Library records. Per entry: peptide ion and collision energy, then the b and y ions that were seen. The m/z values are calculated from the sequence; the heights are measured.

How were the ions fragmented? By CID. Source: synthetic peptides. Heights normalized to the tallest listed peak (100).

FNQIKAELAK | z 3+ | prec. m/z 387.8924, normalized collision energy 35
147.113 3 y1+
218.150 3 y2+
262.119 21 b2+
266.160 5 y5++
316.182 1 b5++
330.208 22 y6++
331.234 12 y3+
351.700 2 b6++
416.222 1 b7++
450.779 64 y8++
460.277 6 y4+
472.764 2 b8++
503.261 7 b4+
507.801 100 y9++
508.282 56 b9++
531.314 30 y5+
659.409 3 y6+
772.493 2 y7+

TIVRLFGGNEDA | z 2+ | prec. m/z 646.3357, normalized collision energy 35
205.082 4 y2+
215.139 5 b2+
314.207 4 b3+
334.124 2 y3+
448.167 3 y4+
470.309 14 b4+
479.777 3 b9++
489.736 2 y9++
505.189 12 y5+
539.270 16 y10++
544.298 43 b10++
562.210 44 y6+
583.393 22 b5+
595.812 6 y11++
601.812 100 b11++
709.279 17 y7+
730.461 72 b6+
787.482 26 b7+
822.363 10 y8+
844.504 8 b8+
958.547 11 b9+
978.464 10 y9+
1077.532 20 y10+
1087.589 20 b10+

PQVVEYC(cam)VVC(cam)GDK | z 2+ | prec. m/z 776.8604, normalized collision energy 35
226.119 18 b2+
262.140 2 y2+
319.161 6 y3+
325.187 39 b3+
339.168 2 y6++
419.183 2 y7++
424.255 23 b4+
479.192 34 y4+
500.715 3 y8++
553.298 22 b5+
565.236 3 y9++
578.260 23 y5+
614.770 5 y10++
664.305 9 y11++
677.329 20 y6+
716.361 20 b6+
728.334 9 y12++
837.359 44 y7+
876.392 7 b7+
975.460 12 b8+
1000.423 83 y8+
1074.529 18 b9+
1129.465 95 y9+
1228.534 100 y10+
1234.559 10 b10+
1291.581 3 b11+
1327.602 85 y11+
1406.608 14 b12+
1455.661 3 y12+